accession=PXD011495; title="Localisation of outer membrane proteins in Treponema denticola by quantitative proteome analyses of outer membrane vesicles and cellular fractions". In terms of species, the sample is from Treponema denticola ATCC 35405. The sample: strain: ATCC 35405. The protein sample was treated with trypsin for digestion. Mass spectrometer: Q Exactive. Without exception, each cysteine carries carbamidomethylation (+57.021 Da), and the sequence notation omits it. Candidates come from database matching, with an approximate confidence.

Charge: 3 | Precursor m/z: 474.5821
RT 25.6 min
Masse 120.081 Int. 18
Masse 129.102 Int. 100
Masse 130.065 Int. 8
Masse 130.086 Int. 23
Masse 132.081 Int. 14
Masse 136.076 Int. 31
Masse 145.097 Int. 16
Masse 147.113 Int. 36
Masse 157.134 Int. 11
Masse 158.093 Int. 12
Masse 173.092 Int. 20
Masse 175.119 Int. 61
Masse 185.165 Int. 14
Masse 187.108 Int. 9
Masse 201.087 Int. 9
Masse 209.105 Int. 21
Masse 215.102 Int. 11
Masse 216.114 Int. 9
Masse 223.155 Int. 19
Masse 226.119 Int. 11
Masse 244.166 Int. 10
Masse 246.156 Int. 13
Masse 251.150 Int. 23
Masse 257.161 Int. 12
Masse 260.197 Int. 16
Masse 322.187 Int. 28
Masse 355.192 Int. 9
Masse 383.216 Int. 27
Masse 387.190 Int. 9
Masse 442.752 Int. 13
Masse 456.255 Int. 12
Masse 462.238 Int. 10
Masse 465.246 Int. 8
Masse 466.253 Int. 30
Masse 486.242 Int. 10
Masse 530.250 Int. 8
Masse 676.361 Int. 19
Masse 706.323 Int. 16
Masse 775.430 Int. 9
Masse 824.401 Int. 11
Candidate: LAHLVDDKM(+15.99)HAR, probability 0.99
Chemical formula: C60H100N20O18S; Calculated mass: 1420.7245 Da; Mass error: -0.0 ppm; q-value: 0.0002; Neutral mass: 1420.724 Da
Peak assignments: 175.119 y1; 466.253 y4-CH4SO; 322.187 b3; 383.216 y3; 246.156 y2; 158.093 y1-NH3; 824.401 y7-CH4SO; 157.134 a2; 387.190 y6++; 355.192 y6-CH4SO++; 465.246 internal HLVD; 530.250 y4